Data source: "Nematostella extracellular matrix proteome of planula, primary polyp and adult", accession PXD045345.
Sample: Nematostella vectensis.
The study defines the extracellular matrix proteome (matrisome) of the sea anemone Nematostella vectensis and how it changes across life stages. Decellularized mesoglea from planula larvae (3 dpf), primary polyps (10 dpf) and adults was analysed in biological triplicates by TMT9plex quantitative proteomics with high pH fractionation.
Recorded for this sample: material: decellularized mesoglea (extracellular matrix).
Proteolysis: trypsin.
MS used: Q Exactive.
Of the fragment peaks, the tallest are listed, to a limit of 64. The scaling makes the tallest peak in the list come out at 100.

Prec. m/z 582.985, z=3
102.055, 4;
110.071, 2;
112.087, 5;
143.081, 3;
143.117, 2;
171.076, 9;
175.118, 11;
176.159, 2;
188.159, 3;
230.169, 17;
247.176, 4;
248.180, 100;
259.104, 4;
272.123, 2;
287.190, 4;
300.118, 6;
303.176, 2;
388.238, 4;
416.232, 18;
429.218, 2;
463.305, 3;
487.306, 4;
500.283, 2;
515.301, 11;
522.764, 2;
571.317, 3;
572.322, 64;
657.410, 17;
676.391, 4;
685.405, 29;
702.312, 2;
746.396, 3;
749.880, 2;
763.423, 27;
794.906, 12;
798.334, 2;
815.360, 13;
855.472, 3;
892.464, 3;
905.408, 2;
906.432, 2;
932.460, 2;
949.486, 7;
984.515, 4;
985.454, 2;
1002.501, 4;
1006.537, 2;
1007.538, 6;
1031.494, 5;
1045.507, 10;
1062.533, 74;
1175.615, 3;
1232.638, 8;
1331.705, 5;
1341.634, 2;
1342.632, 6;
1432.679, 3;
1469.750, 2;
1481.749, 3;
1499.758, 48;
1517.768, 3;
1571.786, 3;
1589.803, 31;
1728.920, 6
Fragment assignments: no assignments
Possible identities: not identified
Precursor neutral mass: 1745.933 Da